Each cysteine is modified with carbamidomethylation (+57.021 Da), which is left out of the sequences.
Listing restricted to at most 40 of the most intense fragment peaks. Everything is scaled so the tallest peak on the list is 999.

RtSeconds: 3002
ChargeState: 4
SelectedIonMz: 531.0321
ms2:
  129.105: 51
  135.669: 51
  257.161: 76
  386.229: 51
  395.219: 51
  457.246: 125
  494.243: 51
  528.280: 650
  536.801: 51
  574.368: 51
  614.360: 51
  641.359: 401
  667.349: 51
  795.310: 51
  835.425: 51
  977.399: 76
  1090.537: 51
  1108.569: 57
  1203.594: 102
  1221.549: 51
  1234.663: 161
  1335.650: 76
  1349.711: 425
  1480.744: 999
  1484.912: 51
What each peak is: 1234.663 = y10; 1349.711 = y11 +D; 1480.744 = y12 +M; 257.161 = b2 +KQ; 457.246 = b4 +EA; 528.280 = b5 +A; 641.359 = b6 +I
Putative peptide: KQEAAIMDYNRDIAEIIK, probability 0.90
PTMs: none
Precursor error: +2.7 ppm
From protein: Laminin subunit gamma-1 (Lamc1, P02468)
Protein positions: 1565-1582
Observed mass: 2120.099 Da

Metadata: Origin (species): Mus musculus. Proteins were cut into peptides with trypsin. Instrument | TripleTOF 5600.